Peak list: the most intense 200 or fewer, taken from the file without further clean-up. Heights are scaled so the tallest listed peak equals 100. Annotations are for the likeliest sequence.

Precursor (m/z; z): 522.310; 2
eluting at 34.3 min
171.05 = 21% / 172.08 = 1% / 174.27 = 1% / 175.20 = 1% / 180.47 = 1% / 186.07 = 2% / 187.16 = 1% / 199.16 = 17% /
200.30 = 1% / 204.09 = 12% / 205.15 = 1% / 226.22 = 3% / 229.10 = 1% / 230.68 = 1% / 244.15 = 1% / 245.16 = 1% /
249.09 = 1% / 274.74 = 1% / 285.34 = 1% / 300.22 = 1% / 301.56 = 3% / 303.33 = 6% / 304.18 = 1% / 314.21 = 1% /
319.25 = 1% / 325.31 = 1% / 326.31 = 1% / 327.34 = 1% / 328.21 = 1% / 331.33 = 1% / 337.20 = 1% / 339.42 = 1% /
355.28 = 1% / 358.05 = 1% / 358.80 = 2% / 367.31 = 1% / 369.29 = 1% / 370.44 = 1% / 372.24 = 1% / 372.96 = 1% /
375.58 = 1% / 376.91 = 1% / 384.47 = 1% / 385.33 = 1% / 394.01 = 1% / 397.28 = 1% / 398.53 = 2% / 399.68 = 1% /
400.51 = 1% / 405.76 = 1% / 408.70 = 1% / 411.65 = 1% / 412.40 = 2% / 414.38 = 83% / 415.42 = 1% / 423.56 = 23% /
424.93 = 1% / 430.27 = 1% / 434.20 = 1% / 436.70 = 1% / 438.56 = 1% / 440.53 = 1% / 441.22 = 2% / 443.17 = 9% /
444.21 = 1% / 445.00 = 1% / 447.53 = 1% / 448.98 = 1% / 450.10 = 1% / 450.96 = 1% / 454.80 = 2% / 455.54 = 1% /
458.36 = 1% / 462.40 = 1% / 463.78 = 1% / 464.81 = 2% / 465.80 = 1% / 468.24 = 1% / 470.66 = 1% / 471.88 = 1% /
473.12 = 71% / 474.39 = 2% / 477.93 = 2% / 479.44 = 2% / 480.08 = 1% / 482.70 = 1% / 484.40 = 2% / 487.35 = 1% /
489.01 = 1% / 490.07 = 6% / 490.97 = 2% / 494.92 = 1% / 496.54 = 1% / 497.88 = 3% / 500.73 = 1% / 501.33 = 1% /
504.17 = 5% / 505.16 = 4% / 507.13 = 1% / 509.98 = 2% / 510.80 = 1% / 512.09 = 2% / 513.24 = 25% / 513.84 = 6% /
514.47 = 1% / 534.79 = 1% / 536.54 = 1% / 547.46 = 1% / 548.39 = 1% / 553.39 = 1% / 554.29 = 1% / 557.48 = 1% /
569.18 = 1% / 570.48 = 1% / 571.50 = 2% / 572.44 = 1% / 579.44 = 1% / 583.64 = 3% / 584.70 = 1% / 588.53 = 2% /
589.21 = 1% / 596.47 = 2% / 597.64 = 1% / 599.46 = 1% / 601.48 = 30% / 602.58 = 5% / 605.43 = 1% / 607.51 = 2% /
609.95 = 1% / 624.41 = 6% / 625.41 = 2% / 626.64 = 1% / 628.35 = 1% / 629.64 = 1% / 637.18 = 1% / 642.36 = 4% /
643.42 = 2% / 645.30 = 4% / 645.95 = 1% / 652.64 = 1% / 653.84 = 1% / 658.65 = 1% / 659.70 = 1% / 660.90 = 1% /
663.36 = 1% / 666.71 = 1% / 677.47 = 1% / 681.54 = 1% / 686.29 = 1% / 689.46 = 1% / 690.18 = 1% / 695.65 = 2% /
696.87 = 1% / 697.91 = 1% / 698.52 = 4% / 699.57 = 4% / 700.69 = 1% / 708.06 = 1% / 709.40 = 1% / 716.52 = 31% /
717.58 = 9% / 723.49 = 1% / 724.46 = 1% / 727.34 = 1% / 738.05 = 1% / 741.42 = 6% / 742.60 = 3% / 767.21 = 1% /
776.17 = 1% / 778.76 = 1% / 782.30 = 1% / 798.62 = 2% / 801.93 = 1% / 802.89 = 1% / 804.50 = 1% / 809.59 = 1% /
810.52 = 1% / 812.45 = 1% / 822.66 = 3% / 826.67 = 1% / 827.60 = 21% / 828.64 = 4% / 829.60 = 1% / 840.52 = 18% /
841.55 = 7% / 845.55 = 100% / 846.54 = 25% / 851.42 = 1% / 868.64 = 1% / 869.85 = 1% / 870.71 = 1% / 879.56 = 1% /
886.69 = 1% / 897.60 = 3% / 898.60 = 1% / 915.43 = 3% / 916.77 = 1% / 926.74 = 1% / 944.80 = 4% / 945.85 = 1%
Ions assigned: y2 +GK at 204.09, y3 +V at 303.33, y6 +KGL at 601.48, y7 +D at 716.52, y8 +E at 845.55, y8++ at 423.56, b2 +VV at 199.16, b4 +ED at 443.17, b7 +KGL at 741.42, b8 +V at 840.52, b9 +G at 897.60, y2-H2O at 186.07, y7-H2O at 698.52, y8-H2O at 827.60, y8-H2O++ at 414.38, a2 at 171.05, y5 or y9++ at 473.12, p-H2O++ at 513.24, b4 isotope at 444.21, y6 isotope at 602.58, y7 isotope at 717.58, b7 isotope at 742.60, y8-H2O isotope at 828.64, b8 isotope at 841.55, y8 isotope at 846.54, b9 isotope at 898.60
First choice: VVEDKGLVGK
ID confidence: high, 99%
Intensity explained: 72%
Bond coverage: 6 of 9
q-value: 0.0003
Protein: Rhamnose ABC transporter substrate-binding protein (rhaS, A0A8G2MRN2)
Position in protein: 230-239
Species: Rhizobium leguminosarum
Neutral mass: 1042.605 Da

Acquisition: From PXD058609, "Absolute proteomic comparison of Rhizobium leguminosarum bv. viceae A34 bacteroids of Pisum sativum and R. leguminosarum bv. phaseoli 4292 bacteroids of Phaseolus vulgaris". Conditions of this sample: material: root nodule bacteroids. Protein digestion was performed with trypsin. Fragment spectra were generated by CID and measured on LTQ Orbitrap. MS2 resolution: low (0.5 m/z tolerance).